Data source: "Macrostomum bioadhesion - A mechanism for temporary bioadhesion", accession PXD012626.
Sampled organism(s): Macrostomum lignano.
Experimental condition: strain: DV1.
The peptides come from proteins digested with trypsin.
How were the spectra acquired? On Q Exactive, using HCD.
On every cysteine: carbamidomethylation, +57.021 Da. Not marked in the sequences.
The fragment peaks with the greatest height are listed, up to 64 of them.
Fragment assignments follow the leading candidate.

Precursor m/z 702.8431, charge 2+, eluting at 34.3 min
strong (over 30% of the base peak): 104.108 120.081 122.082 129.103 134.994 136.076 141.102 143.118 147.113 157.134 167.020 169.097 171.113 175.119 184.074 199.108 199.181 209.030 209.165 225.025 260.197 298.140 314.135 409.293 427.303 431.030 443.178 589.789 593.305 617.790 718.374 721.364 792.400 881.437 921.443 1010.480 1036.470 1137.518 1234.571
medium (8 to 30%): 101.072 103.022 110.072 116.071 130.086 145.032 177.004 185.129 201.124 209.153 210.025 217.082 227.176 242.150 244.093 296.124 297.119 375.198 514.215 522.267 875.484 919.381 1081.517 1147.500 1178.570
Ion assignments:
  101.072 immonium Q
  120.081 immonium F
  143.118 a2
  171.113 b2
  175.119 y1
  296.124 PTD-18 internal
  314.135 PTD internal
  375.198 y3
  443.178 PTDE internal
  514.215 PTDEA internal
  522.267 y4
  593.305 y5
  617.790 y11^2
  721.364 y6
  792.400 y7
  921.443 y8
  1036.470 y9
  1137.518 y10
  1234.571 y11
Suggested sequence: AVPTDEAQAFAER 99%
Modified residues: none
Mass error: +2.5 ppm
Backbone bonds with an ion: 10 of 12
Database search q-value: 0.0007
Precursor neutral mass: 1403.672 Da